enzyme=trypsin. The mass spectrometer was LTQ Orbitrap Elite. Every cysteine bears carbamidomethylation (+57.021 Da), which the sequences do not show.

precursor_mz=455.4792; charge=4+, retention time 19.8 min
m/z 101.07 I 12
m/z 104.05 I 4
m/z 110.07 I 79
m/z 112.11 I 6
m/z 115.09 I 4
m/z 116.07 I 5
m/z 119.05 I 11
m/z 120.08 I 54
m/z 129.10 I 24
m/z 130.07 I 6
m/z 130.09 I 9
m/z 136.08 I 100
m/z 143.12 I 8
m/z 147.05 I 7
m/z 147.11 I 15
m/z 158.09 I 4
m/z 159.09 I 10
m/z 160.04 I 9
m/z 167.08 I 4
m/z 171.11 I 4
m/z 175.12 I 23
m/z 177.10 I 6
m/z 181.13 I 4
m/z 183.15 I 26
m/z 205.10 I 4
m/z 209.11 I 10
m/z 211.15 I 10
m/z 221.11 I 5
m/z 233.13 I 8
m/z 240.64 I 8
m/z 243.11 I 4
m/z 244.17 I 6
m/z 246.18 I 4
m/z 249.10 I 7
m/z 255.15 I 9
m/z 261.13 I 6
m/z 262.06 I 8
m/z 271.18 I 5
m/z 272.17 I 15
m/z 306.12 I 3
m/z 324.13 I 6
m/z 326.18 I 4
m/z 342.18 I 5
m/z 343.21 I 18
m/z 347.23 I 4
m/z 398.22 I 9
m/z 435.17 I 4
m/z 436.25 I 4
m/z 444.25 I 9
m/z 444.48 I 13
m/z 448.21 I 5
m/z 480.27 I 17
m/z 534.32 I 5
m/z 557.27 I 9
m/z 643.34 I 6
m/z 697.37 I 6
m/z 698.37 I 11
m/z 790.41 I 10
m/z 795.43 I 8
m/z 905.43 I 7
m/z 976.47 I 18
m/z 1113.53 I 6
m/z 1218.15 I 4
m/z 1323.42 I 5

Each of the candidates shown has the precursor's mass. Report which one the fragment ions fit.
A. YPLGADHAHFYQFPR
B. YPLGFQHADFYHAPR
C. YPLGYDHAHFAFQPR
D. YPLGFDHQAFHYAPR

B fits best.

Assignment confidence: 99%
Identified fragments: {"101.07": "Imm-Q", "110.07": "Imm-H", "120.08": "Imm-F", "136.08": "Imm-Y", "143.12": "int(LG-CO)", "158.09": "y1-NH3", "171.11": "int(LG)", "175.12": "y1", "177.10": "int(GF-CO)", "183.15": "int(PL-CO)", "205.10": "int(GF)", "209.11": "int(HA)", "211.15": "int(PL)", "233.13": "a2", "240.64": "y4++", "243.11": "b2-H2O", "255.15": "y2-NH3", "261.13": "b2", "272.17": "y2", "324.13": "int(HAD)", "326.18": "y3-NH3", "343.21": "y3", "480.27": "y4", "557.27": "y9++", "643.34": "y5", "790.41": "y6", "905.43": "y7", "976.47": "y8", "1113.53": "y9"}